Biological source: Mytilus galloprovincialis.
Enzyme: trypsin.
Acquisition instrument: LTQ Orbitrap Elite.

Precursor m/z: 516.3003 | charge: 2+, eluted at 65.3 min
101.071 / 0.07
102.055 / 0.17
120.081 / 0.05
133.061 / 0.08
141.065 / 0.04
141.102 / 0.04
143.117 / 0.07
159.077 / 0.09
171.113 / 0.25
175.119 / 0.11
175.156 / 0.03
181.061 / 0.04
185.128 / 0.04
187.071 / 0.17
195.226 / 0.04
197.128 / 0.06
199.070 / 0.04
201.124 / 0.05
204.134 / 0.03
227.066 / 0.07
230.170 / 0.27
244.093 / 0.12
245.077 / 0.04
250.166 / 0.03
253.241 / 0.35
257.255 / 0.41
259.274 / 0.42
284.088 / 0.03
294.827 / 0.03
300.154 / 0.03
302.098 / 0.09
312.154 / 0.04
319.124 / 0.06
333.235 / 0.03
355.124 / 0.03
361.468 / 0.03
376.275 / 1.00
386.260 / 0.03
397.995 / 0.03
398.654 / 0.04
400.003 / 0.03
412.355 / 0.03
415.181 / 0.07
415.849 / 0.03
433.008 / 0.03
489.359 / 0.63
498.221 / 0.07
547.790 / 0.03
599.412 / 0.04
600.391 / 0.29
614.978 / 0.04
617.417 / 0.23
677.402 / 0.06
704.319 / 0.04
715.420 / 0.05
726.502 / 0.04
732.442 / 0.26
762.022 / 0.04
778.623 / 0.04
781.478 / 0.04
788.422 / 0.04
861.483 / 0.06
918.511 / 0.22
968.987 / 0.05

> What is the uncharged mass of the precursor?
In daltons, 1030.586, from (m/z − 1.00728) × 2.

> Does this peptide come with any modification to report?
Yes, the peptide has a TMT 6/10/11-plex tag on K7.

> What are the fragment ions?
y1 376.28, y2 489.36, y3 617.42, y4 732.44, y5 861.48, y6 918.51, b2 171.11, b3 300.15, b4 415.18, y3-NH3 600.39, y4-NH3 715.42, a2 143.12, int. GE-CO 159.08, int. GE 187.07, int. ED-H2O 227.07, int. DQ 244.09, int. ED 245.08, int. GED-H2O 284.09, int. GED 302.10, imm Q 101.07, imm E 102.06, tag ion 230.17

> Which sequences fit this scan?
* LGEDQLK[TMT6plex] (0.99)

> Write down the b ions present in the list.
b2, b3 and b4.

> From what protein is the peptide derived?
Programmed cell death protein 5 (MGAL_10B083068, A0A8B6E3F1), residues 90 to 96.